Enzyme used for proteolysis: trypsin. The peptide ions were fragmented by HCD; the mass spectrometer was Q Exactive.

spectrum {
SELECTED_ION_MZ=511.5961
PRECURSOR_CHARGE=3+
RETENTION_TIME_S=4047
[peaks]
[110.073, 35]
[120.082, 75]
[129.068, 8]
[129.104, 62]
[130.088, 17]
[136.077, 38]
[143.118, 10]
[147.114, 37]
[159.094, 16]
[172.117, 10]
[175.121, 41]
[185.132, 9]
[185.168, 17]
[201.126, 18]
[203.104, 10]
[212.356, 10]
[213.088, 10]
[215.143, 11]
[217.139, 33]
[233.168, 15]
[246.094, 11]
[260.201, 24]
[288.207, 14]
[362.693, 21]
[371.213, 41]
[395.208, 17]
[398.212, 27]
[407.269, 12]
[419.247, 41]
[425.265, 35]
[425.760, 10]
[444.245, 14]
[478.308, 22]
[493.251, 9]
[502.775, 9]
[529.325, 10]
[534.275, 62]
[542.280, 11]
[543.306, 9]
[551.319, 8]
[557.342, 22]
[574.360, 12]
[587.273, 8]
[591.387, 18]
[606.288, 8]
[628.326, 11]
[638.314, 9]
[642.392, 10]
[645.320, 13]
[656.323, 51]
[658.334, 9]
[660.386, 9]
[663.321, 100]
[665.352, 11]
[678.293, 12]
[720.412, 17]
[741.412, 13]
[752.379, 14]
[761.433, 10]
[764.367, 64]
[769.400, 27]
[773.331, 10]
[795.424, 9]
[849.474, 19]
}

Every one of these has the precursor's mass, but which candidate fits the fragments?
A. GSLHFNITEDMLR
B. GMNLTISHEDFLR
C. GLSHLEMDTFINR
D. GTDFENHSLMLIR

Answer: A
Compare the matched b and y ions: 11 for A, 2 for B, 3 for C and 2 for D.

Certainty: very high, 99%
Labelled peaks: y1 at 175.121 | y2 at 288.207 | y3 at 419.247 | y4 at 534.275 | y5 at 663.321 | y6 at 764.367 | y10^2 at 638.314 | b4 at 395.208 | b5 at 542.280 | b6 at 656.323 | b7 at 769.400 | y5-H2O at 645.320 | b7-NH3 at 752.379 | a6 at 628.326 | a7 at 741.412 | internal SL at 201.126 | internal IT at 215.143 | imm. H at 110.073 | imm. F at 120.082